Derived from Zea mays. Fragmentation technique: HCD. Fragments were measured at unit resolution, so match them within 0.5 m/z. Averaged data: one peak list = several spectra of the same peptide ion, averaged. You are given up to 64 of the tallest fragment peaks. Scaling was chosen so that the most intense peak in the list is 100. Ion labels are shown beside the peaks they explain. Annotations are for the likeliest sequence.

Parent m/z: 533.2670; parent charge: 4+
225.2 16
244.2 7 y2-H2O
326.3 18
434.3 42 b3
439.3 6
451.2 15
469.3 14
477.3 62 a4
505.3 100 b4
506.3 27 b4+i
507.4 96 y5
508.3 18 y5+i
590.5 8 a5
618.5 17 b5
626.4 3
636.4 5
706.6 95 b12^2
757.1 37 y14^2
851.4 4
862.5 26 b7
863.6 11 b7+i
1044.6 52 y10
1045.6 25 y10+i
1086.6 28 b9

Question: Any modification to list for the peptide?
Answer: No reportable modification.

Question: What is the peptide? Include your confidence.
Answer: RYNAIEDSHPDLIVGSTDK
Confidence: 0.99

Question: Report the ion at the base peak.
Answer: The ion observed at m/z 505.3 is b4. It represents the first 4 residues (RYNA), charge 1+.

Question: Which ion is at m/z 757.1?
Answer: mz=757.1; ion=y14^2; description=the last 14 residues (EDSHPDLIVGSTDK), charge 2+

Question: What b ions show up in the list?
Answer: b3, b4, b5, b7, b9 and b12.